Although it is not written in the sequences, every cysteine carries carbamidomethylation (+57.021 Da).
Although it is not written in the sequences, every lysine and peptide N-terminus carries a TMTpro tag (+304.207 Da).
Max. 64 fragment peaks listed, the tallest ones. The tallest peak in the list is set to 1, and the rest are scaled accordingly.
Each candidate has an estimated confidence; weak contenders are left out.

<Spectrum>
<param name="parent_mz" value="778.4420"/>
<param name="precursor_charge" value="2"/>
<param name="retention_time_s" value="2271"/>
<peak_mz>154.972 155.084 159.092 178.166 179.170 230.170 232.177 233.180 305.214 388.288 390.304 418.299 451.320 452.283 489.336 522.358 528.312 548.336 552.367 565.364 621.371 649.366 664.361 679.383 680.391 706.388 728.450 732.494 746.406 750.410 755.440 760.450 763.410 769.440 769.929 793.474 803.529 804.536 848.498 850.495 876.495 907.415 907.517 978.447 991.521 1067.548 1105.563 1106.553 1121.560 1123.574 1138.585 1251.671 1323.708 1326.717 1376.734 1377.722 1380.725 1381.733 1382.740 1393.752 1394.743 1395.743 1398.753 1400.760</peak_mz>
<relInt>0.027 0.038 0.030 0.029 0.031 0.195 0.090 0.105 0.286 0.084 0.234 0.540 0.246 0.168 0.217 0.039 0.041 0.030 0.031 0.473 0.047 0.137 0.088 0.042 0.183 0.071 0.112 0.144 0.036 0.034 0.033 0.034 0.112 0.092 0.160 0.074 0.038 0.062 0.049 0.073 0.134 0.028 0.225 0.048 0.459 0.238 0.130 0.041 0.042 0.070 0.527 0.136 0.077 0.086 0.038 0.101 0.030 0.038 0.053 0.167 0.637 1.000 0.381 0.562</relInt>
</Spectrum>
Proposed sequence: IACGGLDNK (high, 99%)
Calculated mass: 1554.8685 Da
Bonds covered: 8 of 8
Protein match: Guanine nucleotide-binding protein subunit beta-5 (Gnb5, P62881)
Location: 162-170
Protein's organism: Mus musculus
Measured neutral mass: 1554.869 Da
Peptide ends: one end was not made by the enzyme
Order taken from the database: none
Fragment ions: 305.214 intact tag; 390.304 a1; 418.299 b1; 451.320 y1; 489.336 b2; 548.336 y2-NH3; 565.364 y2; 621.371 a3; 649.366 b3; 680.391 y3; 706.388 b4; 763.410 b5; 769.440 parent-H2O++; 769.929 parent-NH3++; 793.474 y4; 848.498 a6; 850.495 y5; 876.495 b6; 907.517 y6; 991.521 b7; 1067.548 y7; 1105.563 b8; 1121.560 y8-NH3; 1138.585 y8

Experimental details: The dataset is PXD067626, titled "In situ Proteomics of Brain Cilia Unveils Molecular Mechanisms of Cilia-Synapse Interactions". Source organism: Mus musculus. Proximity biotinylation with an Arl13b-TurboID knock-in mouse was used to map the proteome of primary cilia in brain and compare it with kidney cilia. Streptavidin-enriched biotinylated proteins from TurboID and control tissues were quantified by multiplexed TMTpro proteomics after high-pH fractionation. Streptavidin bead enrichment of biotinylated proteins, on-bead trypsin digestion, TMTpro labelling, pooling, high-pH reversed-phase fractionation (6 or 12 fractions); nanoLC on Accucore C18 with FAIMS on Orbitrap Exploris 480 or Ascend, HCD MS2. Sample details: extract: streptavidin-enriched biotinylated proteins; fraction: fraction 6. Cleaved with trypsin. Fragmentation technique: HCD.